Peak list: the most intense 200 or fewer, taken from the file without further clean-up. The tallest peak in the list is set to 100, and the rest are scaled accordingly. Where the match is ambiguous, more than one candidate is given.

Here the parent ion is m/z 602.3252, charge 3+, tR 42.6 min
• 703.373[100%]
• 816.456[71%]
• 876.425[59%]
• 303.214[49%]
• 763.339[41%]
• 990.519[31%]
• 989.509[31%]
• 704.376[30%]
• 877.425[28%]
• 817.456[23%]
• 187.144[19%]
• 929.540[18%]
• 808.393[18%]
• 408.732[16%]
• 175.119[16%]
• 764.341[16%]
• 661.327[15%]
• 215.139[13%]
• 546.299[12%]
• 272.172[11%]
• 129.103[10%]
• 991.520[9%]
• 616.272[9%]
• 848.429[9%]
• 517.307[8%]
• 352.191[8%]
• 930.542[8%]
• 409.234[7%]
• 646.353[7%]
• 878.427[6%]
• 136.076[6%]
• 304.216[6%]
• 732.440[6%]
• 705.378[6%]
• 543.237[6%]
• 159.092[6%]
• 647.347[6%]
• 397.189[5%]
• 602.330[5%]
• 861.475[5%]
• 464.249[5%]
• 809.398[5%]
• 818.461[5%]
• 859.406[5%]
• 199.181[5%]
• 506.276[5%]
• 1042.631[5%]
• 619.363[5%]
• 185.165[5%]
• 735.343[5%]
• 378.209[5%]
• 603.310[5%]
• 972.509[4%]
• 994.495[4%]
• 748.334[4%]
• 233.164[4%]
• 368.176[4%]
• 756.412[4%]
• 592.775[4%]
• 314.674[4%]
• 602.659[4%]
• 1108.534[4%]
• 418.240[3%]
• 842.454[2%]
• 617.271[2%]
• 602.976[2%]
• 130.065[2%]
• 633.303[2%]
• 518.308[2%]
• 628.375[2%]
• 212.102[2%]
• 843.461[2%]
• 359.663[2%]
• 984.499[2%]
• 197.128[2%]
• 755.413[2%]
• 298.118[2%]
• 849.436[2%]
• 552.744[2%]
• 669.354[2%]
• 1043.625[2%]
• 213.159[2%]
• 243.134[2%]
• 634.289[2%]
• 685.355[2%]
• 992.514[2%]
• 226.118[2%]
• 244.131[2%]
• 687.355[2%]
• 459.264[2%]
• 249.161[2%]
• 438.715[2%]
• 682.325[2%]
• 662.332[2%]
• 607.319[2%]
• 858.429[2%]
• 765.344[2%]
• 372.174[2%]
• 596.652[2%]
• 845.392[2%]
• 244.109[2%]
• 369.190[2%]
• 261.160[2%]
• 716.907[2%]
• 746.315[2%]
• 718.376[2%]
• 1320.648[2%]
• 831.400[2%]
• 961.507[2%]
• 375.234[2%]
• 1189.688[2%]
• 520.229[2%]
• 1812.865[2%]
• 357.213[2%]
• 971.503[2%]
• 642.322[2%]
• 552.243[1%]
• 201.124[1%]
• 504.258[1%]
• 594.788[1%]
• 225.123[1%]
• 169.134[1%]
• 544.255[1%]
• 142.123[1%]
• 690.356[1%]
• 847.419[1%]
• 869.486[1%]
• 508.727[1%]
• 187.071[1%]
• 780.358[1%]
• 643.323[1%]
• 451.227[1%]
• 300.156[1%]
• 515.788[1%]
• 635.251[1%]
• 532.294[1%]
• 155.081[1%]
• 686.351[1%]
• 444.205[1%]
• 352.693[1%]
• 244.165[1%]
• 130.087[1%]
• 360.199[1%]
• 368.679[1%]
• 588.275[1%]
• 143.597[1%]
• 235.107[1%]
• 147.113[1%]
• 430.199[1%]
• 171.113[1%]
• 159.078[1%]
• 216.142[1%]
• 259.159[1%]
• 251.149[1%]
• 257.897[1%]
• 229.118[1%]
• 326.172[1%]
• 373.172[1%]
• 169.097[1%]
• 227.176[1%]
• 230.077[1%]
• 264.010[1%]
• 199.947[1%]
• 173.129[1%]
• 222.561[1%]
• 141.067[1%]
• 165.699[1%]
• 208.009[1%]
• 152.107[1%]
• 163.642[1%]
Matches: {"KDEGWFLILGEVDKR": 0.99}
Modifications: none; Elemental formula: C83H129N21O24; Bonds covered: 13 of 14; Protein match: Activating signal cointegrator 1 complex subunit 3 (ASCC3, Q8N3C0); Location: 2111-2125; Precursor neutral mass: 1803.954 Da
Annotated peaks: 175.12 = y1; 303.21 = y2; 418.24 = y3; 517.31 = y4; 259.16 = y4^2+; 646.35 = y5; 703.37 = y6; 352.19 = y6^2+; 816.46 = y7; 408.73 = y7^2+; 929.54 = y8; 1042.63 = y9; 1189.69 = y10; 716.91 = y12^2+; 244.13 = b2; 373.17 = b3; 430.20 = b4; 616.27 = b5; 763.34 = b6; 876.43 = b7; 438.72 = b7^2+; 989.51 = b8; 143.60 = y2-17^2+; 314.67 = y5-18^2+; 685.36 = y6-18; 226.12 = b2-18; 746.32 = b6-17; 859.41 = b7-17; 971.50 = b8-18; 588.28 = a5; 735.34 = a6; 848.43 = a7; 596.65 = precursor-17^3+; 171.11 = int(LG); 187.07 = int(EG); 199.18 = int(LI-28); 201.12 = int(EV-28); 227.18 = int(LI); 229.12 = int(EV); 233.16 = int(FL-28); 244.11 = int(GW); 261.16 = int(FL); 300.16 = int(LGE); 504.26 = int(GWFL); 159.09 = Imm-W; 304.22 = y2 iso1; 352.69 = y6^2+ iso1; 409.23 = y7^2+ iso1; 518.31 = y4 iso1; 617.27 = b5 iso1; 704.38 = y6 iso1; 705.38 = y6 iso2; 764.34 = b6 iso1; 765.34 = b6 iso2; 817.46 = y7 iso1; 818.46 = y7 iso2; 849.44 = a7 iso1; 877.43 = b7 iso1; 878.43 = b7 iso2; 930.54 = y8 iso1; 990.52 = b8 iso1; 991.52 = b8 iso2

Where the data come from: Taxon: Homo sapiens. The sample: run type: fraction series; strain: Hep3B; material: cells; health: hepatocellular carcinoma; method: Q Exactive, data-dependent LC-MS/MS; fraction: fraction 11. Fragmentation method: HCD.